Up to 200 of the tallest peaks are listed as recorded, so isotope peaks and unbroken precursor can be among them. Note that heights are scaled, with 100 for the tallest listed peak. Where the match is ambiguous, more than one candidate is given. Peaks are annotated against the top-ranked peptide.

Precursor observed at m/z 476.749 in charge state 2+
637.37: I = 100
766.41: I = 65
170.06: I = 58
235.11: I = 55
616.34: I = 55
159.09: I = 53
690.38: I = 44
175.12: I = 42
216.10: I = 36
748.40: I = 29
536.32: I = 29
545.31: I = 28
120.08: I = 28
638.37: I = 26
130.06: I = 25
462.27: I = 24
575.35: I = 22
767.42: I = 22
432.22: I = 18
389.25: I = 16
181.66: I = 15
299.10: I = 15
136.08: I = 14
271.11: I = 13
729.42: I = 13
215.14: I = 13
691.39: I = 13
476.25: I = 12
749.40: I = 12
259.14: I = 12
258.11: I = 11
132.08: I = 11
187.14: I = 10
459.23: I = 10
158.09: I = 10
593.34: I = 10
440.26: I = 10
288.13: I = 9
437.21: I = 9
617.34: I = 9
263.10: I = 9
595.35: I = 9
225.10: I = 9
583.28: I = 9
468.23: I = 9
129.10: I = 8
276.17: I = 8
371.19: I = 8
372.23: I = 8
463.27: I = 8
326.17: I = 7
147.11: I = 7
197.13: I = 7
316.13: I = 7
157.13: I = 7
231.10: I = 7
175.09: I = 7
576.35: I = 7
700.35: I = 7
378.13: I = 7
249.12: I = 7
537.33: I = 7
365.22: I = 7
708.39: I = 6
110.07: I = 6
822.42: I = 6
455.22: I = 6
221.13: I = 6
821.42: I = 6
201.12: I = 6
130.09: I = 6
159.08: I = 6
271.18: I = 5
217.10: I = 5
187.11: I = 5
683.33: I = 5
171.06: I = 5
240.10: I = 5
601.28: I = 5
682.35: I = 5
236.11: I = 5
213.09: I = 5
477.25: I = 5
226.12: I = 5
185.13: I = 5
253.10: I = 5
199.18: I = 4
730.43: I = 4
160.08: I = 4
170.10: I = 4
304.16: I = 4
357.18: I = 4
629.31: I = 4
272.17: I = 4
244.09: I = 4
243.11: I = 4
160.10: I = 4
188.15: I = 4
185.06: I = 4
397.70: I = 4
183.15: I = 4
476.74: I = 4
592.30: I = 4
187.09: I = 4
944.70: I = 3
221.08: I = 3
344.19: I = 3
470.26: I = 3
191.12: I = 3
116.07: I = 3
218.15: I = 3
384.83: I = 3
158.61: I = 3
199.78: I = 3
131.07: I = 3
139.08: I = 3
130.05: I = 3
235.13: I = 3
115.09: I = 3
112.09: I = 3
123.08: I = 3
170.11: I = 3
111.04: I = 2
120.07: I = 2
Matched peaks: 112.09 (imm. R-NH3), 120.08 (imm. F), 158.09 (y1-NH3), 159.09 (imm. W), 160.10 (imm. W isotope), 175.12 (y1), 259.14 (y2-NH3), 276.17 (y2), 288.13 (a2), 316.13 (b2), 372.23 (y3-NH3), 389.25 (y3), 468.23 (precursor-NH3 2+), 536.32 (y4), 537.33 (y4 isotope), 637.37 (y5), 638.37 (y5 isotope), 748.40 (y6-H2O), 749.40 (y6-H2O isotope), 766.41 (y6), 767.42 (y6 isotope)
Matches:
  WETFLTR 99%
Modifications: none
Calculated monoisotopic mass: 951.4814 Da
Explained intensity: 35%
Bonds covered: 6 of 6
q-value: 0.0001
Organism: Mycobacterium tuberculosis
Precursor neutral mass: 951.483 Da
Order not fixed by the main ion series: none
Probably mixed in: QEITEVIALQER (3+, m/z 476.93): 258.11 (b2), 304.16 (y2), 371.19 (b3), 432.22 (y3), 545.31 (y4), 601.28 (b5), 616.34 (y5), 700.35 (b6), 729.42 (y6)

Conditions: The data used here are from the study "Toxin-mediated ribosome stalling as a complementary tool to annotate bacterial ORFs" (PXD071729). The sample comes from Mycobacterium tuberculosis H37Rv. Digestion: trypsin. These spectra were measured on Orbitrap Eclipse.